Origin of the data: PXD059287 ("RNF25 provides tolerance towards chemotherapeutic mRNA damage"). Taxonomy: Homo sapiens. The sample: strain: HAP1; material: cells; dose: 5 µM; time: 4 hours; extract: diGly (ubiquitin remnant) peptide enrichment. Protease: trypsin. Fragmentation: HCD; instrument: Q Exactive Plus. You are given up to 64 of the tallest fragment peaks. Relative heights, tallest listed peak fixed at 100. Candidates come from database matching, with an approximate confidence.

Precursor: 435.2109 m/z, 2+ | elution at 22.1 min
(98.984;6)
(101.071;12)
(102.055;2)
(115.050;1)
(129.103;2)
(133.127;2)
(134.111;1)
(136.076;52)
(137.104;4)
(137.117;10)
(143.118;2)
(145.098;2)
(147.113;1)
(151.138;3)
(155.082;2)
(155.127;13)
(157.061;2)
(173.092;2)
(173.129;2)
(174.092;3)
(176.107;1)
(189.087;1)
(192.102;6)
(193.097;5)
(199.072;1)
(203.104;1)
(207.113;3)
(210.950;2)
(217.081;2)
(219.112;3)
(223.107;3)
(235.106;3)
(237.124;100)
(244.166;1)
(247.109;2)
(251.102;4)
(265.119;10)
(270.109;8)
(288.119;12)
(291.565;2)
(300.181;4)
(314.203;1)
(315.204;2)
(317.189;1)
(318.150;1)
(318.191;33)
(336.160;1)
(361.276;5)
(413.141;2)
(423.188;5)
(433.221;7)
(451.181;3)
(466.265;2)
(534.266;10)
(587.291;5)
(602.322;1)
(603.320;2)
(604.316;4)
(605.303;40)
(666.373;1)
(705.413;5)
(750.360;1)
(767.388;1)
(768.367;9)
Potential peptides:
  TYATDYK[+8.0142], 99%
Modified residues: a heavy SILAC label on K7
Elemental formula: C33[13C]6H56N6[15N]2O14
Calculated mass: 868.4058 Da
Intensity explained: 76%
Bonds covered: 6 of 6
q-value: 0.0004
Protein's organism: Homo sapiens
Observed mass: 868.407 Da
Order not fixed by the main ion series: none
Annotation: 136.076 (Imm-Y) | 137.117 (y(1)-H2O) | 145.098 (internal AT-CO) | 155.082 (internal AT-H2O) | 155.127 (y(1)) | 173.092 (internal AT) | 189.087 (internal TD-CO) | 199.072 (internal TD-H2O) | 207.113 (internal YA-CO) | 217.081 (internal TD) | 235.106 (internal YA) | 237.124 (a(2)) | 247.109 (b(2)-H2O) | 265.119 (b(2)) | 270.109 (internal ATD-H2O) | 288.119 (internal ATD) | 300.181 (y(2)-H2O) | 318.191 (y(2)) | 433.221 (y(3)) | 451.181 (internal YATD) | 534.266 (y(4)) | 587.291 (y(5)-H2O) | 605.303 (y(5)) | 750.360 (y(6)-H2O) | 768.367 (y(6))